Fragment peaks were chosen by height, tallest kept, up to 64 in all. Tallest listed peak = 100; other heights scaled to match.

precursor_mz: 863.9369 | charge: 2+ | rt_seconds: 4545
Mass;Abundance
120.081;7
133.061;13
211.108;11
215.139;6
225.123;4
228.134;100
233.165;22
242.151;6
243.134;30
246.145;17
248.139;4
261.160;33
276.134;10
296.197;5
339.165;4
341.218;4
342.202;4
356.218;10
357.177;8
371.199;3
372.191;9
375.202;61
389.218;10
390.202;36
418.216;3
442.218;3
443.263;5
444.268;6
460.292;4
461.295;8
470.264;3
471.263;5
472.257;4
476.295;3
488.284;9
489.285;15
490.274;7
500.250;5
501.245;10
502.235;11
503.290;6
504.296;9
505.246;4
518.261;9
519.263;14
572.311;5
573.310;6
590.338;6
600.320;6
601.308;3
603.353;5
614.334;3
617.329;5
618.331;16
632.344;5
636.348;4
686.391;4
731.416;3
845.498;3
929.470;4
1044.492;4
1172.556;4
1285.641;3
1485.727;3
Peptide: LQEALQDYYTLVDR (confidence 90%)
Modifications: none; Elemental formula: C77H119N19O26; Theoretical neutral mass: 1725.8574 Da; Precursor mass error: +1.1 ppm; Explained intensity: 8%; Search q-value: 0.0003; Precursor neutral mass: 1725.859 Da; Residues the ladder does not order: L1-Q2, T10-L11, V12-R14
Assignments: 389.218 y3, 603.353 y5, 929.470 y7, 1044.492 y8, 1172.556 y9, 1285.641 y10, 1485.727 y12, 242.151 b2, 371.199 b3, 372.191 y3-17, 225.123 b2-17

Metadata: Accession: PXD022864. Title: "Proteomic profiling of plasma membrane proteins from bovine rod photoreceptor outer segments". Species in the dataset: Bos taurus and Mus musculus. Sample conditions: material: retina serial section; section number: 2. Protein cleavage by trypsin. Peptides were fragmented with HCD and the spectra were recorded on Q Exactive HF.